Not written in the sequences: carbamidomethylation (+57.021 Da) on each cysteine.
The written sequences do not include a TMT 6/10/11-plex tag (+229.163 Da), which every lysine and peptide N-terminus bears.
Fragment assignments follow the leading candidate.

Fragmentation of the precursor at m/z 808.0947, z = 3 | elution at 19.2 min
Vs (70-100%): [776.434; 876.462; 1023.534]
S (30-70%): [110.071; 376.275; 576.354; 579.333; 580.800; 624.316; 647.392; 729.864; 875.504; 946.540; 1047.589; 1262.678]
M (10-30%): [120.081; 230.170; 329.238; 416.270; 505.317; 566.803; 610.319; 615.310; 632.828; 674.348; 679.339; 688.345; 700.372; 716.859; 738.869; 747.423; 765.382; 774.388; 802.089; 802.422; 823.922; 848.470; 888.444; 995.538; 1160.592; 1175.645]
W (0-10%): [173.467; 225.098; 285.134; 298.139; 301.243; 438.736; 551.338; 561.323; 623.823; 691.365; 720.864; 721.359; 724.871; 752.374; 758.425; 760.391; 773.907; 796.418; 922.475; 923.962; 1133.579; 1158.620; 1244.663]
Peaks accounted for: 376.275 -> y1 +K, 505.317 -> y2 +E, 576.354 -> y3 +A, 647.392 -> y4 +A, 776.434 -> y5 +E, 875.504 -> y6 +V, 946.540 -> y7 +A, 1047.589 -> y8 +T, 1175.645 -> y9 +Q, 1262.678 -> y10 +S, 700.372 -> y11 2+ +H, 773.907 -> y12 2+ +F, 922.475 -> y15 2+ +PAE, 329.238 -> b1 +V, 416.270 -> b2 +S, 579.333 -> b3 +Y, 747.423 -> b5 +PA, 876.462 -> b6 +E, 1023.534 -> b7 +F, 1160.592 -> b8 +H, 580.800 -> b8 2+, 624.316 -> b9 2+ +S, 688.345 -> b10 2+ +Q, 738.869 -> b11 2+ +T, 774.388 -> b12 2+ +A, 823.922 -> b13 2+ +V, 888.444 -> b14 2+ +E, 923.962 -> b15 2+ +A, 758.425 -> y5-H2O, 1158.620 -> y9-NH3, 1244.663 -> y10-H2O, 691.365 -> y11-H2O 2+, 561.323 -> b3-H2O, 615.310 -> b9-H2O 2+, 679.339 -> b10-H2O 2+, 729.864 -> b11-H2O 2+, 765.382 -> b12-H2O 2+, 301.243 -> a1, 551.338 -> a3, 848.470 -> a6, 995.538 -> a7, 802.089 -> precursor-H2O 3+, 802.422 -> precursor-NH3 3+, 225.098 -> internal-HS, 285.134 -> internal-FH, 298.139 -> internal-PAE, 110.071 -> Imm-H, 120.081 -> Imm-F, 230.170 -> intact tag
Peptide call: VSYPAEFHSQTAVEAAEK, very strong
Mods: only the fixed ones | Chemical formula: C103[13C]8H170N24[15N]2O34 | Theoretical neutral mass: 2421.2582 Da | Mass error: +1.7 ppm | Matched intensity: 91%

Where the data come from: The biological material was derived from Thermochaetoides thermophila. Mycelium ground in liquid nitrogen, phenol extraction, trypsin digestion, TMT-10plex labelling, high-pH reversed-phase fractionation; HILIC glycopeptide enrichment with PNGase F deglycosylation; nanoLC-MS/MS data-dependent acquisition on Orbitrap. The sample: strain: CGMCC 3.17990; material: mycelium; medium: CCM medium; time: 3 days growth; temperature: 30, 50 and 55 °C mixed in one TMT set; fraction: 4. The enzyme used for digestion was trypsin. Which instrument and fragmentation? Q Exactive Plus and HCD.